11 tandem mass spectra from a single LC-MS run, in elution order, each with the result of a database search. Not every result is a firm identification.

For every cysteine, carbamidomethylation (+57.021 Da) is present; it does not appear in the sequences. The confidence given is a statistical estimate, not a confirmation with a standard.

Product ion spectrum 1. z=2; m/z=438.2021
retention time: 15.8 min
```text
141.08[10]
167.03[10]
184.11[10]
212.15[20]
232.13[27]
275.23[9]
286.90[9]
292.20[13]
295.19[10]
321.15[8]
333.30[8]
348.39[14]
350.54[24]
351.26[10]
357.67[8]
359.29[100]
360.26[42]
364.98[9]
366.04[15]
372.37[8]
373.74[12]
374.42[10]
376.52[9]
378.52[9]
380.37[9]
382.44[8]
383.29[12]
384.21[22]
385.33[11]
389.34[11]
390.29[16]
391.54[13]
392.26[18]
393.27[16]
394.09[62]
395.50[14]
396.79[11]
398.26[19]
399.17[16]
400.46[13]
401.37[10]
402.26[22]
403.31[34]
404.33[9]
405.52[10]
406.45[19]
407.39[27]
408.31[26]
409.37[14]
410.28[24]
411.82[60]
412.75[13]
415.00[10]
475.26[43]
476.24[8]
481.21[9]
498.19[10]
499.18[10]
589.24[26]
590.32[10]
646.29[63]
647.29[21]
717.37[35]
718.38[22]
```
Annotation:
359.29,y7 2+
646.29,y6
475.26,y4
360.26,y3
717.37,y7
232.13,y2
589.24,y5
384.21,b5-NH3
647.29,y6 isotope
212.15,b3-H2O
590.32,y5 isotope
141.08,b2-H2O
498.19,b6-H2O
295.19,y5 2+
476.24,y4 isotope
Candidate: GTAGNDQGR
Conf.: firm, 99%
Modifications: none
Backbone bonds with an ion: 6 of 8
Observed mass: 874.390 Da

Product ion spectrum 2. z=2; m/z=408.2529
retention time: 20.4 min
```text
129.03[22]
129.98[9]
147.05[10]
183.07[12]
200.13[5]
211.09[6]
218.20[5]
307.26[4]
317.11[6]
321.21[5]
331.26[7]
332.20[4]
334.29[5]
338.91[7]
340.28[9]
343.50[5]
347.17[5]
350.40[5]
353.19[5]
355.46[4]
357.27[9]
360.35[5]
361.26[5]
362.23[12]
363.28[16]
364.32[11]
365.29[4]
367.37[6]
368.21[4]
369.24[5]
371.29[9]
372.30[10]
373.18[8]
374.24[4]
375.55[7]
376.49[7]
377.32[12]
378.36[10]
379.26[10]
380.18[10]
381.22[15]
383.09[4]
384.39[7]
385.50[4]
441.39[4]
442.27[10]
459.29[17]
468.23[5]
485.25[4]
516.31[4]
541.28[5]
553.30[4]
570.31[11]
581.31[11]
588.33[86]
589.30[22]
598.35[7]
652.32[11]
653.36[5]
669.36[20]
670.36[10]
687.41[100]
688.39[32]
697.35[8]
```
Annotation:
687.41,y6
588.33,y5
688.39,y6 isotope
129.03,y1-H2O
589.30,y5 isotope
669.36,b6
459.29,y4
652.32,b6-NH3
570.31,y5-H2O or a5
581.31,b5-NH3
147.05,y1
442.27,y4-NH3
357.27,b3
598.35,b5
331.26,y3
211.09,b2-NH3
653.36,b6-NH3 isotope
468.23,b4-NH3
218.20,y2
485.25,b4
Candidate: KVEQLAK
Conf.: good, 95%
Modifications: none
Backbone bonds with an ion: 6 of 6
From protein: Probable eukaryotic initiation factor 4A (TCDM_08391, V5ASE8)
Observed mass: 814.491 Da

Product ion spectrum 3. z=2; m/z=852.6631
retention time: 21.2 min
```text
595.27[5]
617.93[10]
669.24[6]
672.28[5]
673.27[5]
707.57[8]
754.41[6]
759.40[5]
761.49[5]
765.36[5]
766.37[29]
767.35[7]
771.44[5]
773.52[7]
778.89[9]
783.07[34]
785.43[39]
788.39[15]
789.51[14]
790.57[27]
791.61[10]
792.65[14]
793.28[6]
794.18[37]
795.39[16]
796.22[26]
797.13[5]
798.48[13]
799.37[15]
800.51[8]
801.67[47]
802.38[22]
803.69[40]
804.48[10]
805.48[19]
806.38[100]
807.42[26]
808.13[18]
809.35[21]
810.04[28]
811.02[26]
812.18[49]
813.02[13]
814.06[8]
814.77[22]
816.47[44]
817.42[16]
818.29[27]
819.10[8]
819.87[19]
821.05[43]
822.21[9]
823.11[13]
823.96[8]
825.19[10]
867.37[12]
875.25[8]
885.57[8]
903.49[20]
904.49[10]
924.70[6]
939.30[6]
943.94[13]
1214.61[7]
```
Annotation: no ion series assigned
Candidate: unassigned
Observed mass: 1703.312 Da

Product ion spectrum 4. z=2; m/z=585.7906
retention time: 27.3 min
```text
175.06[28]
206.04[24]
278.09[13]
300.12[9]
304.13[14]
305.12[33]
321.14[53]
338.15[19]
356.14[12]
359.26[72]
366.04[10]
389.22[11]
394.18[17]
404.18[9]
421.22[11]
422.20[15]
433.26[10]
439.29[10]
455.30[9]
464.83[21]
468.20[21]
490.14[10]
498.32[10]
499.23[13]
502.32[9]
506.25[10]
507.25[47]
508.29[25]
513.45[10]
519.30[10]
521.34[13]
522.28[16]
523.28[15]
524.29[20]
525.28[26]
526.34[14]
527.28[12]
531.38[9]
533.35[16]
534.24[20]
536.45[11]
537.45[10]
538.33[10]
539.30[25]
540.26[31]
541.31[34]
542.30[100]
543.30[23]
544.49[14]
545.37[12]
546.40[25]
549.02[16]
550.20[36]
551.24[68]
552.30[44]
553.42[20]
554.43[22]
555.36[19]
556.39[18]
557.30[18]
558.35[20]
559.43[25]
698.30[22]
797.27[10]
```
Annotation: no ion series assigned
Candidate: none found
Observed mass: 1169.567 Da

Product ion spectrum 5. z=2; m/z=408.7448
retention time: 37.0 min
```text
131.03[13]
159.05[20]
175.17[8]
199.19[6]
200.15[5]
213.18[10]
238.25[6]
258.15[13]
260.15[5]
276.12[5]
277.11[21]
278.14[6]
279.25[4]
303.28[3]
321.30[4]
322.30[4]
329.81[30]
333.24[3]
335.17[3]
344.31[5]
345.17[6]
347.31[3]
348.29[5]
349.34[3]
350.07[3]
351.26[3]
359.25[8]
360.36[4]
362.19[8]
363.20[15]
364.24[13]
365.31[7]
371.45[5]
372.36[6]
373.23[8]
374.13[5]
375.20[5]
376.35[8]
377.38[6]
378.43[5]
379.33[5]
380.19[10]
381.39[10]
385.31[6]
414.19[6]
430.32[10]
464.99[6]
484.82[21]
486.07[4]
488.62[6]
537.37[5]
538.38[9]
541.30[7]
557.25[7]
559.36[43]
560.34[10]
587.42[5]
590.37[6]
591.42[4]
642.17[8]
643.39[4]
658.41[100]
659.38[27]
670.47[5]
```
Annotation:
658.41,y6
559.36,y5
329.81,y6 2+
659.38,y6 isotope
159.05,b2
131.03,a2
258.15,b3
430.32,y4
560.34,y5 isotope
359.25,y3
541.30,y5-H2O
557.25,b6
260.15,y2
670.47,b7
Candidate: SAVEAVLK
Conf.: firm, 98%
Modifications: none
Backbone bonds with an ion: 6 of 7
Observed mass: 815.475 Da

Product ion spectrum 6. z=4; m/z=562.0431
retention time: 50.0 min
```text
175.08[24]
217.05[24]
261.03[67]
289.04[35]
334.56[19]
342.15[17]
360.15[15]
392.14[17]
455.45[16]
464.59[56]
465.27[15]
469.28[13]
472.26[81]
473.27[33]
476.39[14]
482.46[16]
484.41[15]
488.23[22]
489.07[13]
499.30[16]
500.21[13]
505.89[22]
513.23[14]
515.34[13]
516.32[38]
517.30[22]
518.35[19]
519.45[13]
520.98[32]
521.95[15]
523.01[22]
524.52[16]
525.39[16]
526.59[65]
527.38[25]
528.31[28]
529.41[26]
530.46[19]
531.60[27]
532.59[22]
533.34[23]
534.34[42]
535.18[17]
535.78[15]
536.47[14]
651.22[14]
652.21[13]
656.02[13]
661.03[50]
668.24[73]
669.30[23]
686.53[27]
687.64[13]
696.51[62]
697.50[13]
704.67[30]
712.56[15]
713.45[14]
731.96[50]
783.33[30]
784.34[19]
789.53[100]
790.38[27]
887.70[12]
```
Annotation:
789.53,b14 2+
472.26,y4
668.24,y6
261.03,b2
696.51,b12 2+
464.59,b12 3+
661.03,b11 2+
731.96,b13 2+
473.27,y4 isotope
783.33,y7
175.08,y1
669.30,y6 isotope
784.34,y7 isotope
455.45,b7 2+
887.70,b16 2+
Candidate: FLHQHVFSLPNAADPVPAER
Conf.: good, 90%
Modifications: none
Backbone bonds with an ion: 8 of 19
From protein: Uncharacterized protein (TCDM_07327, V5BJD3)
Observed mass: 2244.143 Da

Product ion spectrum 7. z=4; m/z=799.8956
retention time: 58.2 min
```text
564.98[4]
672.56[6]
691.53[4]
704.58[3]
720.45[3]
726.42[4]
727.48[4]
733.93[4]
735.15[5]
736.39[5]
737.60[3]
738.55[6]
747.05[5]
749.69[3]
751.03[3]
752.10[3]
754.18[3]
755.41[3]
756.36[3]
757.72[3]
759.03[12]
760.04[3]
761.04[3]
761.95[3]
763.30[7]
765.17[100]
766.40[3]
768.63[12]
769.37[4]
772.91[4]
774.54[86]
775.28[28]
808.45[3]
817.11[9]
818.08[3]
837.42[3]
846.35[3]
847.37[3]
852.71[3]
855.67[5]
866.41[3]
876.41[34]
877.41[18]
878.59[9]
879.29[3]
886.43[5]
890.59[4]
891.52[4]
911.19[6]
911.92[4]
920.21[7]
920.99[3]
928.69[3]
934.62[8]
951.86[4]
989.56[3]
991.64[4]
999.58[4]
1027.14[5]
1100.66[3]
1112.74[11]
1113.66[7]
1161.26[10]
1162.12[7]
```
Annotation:
876.41,b8
877.41,b8 isotope
768.63,y21-H2O 3+
1112.74,y20 2+
1161.26,y21 2+
817.11,y15 2+
763.30,b7
Candidate: VHISPNDIPPMESFASMNTPMALKENVAR
Conf.: fair, 75%
Observed mass: 3195.553 Da

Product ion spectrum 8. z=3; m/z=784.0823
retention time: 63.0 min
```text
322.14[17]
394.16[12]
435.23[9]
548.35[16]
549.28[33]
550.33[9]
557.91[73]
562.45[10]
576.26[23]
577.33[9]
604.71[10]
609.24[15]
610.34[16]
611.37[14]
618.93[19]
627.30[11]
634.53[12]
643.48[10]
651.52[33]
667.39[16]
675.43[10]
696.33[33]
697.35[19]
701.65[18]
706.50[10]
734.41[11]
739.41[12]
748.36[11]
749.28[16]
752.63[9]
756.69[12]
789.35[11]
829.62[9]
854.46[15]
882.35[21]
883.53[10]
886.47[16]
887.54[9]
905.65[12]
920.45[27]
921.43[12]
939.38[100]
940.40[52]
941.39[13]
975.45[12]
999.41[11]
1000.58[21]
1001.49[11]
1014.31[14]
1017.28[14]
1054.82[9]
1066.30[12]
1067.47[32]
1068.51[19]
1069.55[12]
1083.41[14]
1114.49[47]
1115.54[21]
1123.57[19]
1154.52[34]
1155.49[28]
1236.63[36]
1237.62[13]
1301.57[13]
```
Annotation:
557.91,y10 2+
1114.49,y10
1236.63,b10
696.33,y12 2+
1115.54,y10 isotope
618.93,b10 2+
1123.57,b9
610.34,y6
667.39,b11 2+
749.28,b12 2+
854.46,y8
1237.62,b10 isotope
999.41,y9-H2O
562.45,b9 2+
Candidate: YILEIGRDYIPYEDPVLGPK
Conf.: good, 90%
Modifications: none
Backbone bonds with an ion: 6 of 19
From protein: ZFP family member (TCDM_02840, V5BKY3)
Observed mass: 2349.225 Da

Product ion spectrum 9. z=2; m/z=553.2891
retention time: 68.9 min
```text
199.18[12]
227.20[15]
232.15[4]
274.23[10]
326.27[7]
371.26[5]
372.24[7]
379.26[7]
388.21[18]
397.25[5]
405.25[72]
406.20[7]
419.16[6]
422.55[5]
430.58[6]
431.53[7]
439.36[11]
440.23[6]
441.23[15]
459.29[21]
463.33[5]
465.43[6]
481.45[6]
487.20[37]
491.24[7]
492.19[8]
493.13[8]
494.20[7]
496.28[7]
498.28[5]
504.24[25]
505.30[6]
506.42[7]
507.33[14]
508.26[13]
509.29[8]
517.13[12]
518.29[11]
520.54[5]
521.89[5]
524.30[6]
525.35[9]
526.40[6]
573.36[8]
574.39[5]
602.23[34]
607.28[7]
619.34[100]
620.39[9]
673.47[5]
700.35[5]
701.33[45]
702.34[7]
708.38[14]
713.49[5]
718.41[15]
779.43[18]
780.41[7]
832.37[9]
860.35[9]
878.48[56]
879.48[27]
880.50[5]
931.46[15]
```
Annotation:
619.34,y5
405.25,y3
701.33,b6
487.20,b4
602.23,b5
504.24,y4
459.29,a4
388.21,b3
441.23,y7 2+
718.41,y6
931.46,b8
274.23,y2
832.37,b7
620.39,y5 isotope
406.20,y3 isotope
702.34,b6 isotope
505.30,y4 isotope
371.26,b3-NH3
700.35,y6-H2O
Candidate: (-17.03)-QLYVDVMVR
Conf.: firm, 98%
Modifications: cyclisation to pyroglutamate on the N-terminus
Backbone bonds with an ion: 7 of 8
From protein: COP9 signalosome complex subunit 12 (TCDM_04771, V5BKA5)
Observed mass: 1104.564 Da

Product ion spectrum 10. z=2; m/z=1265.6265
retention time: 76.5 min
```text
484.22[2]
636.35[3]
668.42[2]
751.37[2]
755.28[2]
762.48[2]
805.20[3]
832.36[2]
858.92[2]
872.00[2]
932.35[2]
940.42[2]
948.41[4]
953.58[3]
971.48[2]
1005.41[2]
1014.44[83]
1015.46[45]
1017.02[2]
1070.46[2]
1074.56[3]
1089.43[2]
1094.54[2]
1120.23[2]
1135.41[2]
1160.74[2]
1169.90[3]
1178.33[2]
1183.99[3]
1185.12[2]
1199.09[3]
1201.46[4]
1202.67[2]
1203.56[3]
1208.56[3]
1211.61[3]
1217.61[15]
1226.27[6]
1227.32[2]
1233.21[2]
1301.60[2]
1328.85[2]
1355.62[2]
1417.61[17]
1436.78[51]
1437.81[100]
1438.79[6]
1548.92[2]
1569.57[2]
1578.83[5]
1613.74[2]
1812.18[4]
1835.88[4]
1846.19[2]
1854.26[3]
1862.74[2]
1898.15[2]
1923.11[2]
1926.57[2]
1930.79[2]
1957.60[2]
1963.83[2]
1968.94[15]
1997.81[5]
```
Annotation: no ion series assigned
Candidate: no confident match
Observed mass: 2529.238 Da

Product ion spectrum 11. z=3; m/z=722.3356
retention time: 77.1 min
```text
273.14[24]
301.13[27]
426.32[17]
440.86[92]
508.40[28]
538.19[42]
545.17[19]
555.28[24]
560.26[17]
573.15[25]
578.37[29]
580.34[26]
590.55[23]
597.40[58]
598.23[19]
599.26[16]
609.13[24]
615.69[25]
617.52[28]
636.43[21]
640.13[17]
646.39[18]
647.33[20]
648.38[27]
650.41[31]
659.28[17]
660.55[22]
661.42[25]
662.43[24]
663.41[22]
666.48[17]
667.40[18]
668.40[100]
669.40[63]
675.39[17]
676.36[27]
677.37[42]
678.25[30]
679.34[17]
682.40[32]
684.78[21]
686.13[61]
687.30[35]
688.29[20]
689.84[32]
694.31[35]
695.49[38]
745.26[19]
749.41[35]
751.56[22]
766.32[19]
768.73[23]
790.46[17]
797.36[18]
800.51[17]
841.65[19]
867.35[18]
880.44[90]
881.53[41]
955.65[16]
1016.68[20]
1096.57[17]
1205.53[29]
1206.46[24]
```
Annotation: no ion series assigned
Candidate: unidentified
Observed mass: 2163.985 Da

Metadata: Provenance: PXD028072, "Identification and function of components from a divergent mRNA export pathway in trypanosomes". The sample was sourced from Trypanosoma cruzi Dm28c. Protein digestion was performed with trypsin. Mass spectrometer used: LTQ Orbitrap XL ETD. MS2 resolution: low (0.5 m/z tolerance).